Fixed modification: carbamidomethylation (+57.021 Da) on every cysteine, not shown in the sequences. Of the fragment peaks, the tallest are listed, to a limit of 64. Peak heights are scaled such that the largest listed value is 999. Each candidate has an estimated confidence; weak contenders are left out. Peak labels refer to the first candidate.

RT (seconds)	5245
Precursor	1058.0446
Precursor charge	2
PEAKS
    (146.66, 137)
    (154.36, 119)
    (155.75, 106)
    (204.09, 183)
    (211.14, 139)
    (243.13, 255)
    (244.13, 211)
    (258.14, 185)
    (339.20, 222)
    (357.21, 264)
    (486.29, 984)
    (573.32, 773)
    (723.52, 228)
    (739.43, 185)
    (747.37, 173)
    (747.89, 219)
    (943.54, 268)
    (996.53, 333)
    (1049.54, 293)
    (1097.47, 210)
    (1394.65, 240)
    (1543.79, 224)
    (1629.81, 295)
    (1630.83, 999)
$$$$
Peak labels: {"y4": 486.29, "y5 +S": 573.32, "y8 +KEL": 943.54, "b2 +DK": 244.13, "b3 +L": 357.21, "b14": 1629.81, "y2-H2O": 258.14, "b3-H2O": 339.20, "precursor-NH3 2+": 1049.54, "int. PL": 211.14, "int. LE": 243.13}
Possible identities:
- DKLESQNDLEKELSPLEK - highly likely, 90%
Chemical formula: C90H151N23O35; Share of listed intensity explained: 54%; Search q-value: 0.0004; Observed mass: 2114.075 Da; Residues the ladder does not order: D1-K2, E4-E10, K11-L13, P15-K18

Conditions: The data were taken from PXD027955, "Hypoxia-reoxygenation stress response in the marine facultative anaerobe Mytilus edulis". Organism of origin: Mytilus edulis. Proteins were digested with trypsin. Data acquired on Q Exactive.